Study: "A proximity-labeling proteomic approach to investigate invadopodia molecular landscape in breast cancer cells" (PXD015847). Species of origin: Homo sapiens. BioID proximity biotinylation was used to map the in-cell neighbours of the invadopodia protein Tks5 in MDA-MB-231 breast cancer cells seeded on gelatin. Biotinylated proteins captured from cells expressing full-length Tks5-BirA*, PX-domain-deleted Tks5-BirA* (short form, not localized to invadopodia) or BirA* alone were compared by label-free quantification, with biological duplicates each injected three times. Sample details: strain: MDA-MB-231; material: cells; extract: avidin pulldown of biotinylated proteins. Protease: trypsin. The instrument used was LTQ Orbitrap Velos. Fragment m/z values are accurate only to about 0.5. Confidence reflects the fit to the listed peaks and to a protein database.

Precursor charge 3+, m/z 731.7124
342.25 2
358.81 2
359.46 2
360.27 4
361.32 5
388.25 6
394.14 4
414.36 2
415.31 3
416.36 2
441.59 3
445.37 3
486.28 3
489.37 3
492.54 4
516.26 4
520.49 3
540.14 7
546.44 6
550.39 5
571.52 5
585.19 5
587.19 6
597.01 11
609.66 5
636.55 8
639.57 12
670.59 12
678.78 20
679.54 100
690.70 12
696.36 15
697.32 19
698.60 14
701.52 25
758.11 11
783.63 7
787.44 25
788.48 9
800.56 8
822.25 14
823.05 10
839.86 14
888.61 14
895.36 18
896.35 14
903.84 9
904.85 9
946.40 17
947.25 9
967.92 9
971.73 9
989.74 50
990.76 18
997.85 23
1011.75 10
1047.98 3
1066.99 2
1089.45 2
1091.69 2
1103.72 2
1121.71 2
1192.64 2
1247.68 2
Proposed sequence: [Carbamidomethyl]-SDQQAQVHQLLTPASAISNK 35%
Fragment annotation: 360.27 is a3 | 388.25 is b3 | 516.26 is b4 | 587.19 is b5 | 597.01 is b10²⁺ | 690.70 is y13²⁺ or y7 | 697.32 is b6-H2O | 787.44 is y8 | 788.48 is y8 isotope | 839.86 is y16²⁺ | 888.61 is y9 | 903.84 is y17²⁺ | 967.92 is y18²⁺ | 1192.64 is b10